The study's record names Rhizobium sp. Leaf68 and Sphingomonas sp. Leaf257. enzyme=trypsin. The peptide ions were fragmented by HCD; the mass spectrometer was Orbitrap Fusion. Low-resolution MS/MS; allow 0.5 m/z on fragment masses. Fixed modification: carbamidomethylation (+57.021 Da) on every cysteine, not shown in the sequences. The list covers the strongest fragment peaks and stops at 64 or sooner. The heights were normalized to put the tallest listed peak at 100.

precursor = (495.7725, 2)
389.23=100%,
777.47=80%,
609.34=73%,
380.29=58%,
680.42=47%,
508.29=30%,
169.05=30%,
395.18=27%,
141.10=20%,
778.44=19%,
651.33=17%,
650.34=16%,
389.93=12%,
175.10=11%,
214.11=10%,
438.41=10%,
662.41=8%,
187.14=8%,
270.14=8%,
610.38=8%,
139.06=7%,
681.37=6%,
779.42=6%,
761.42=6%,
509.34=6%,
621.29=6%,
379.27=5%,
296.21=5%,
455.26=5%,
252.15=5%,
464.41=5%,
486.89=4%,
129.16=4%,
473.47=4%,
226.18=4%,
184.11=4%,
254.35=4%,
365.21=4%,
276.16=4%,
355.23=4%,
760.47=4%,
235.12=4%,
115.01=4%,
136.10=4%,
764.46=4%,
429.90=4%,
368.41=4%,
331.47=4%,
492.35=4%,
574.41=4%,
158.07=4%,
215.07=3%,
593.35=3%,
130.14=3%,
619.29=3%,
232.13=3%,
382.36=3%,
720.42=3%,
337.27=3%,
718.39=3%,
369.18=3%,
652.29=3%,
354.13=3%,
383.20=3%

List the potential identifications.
{"GGVPATLGYR": 0.99}

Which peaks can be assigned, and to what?
115.01 is b2, 136.10 is imm. Y, 158.07 is y1-NH3, 175.10 is y1, 214.11 is b3, 380.29 is y7-H2O(2+), 382.36 is b5, 389.23 is y7(2+), 395.18 is y3, 455.26 is a6, 508.29 is y4, 509.34 is y4 iso1, 609.34 is y5, 610.38 is y5 iso1, 662.41 is y6-H2O, 680.42 is y6, 681.37 is y6 iso1, 760.47 is y7-NH3, 777.47 is y7, 778.44 is y7 iso1

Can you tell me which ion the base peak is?
The annotation at m/z 389.23 is y7(2+), which stands for the last 7 residues (PATLGYR), charge 2+.

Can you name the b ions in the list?
b2, b3 and b5.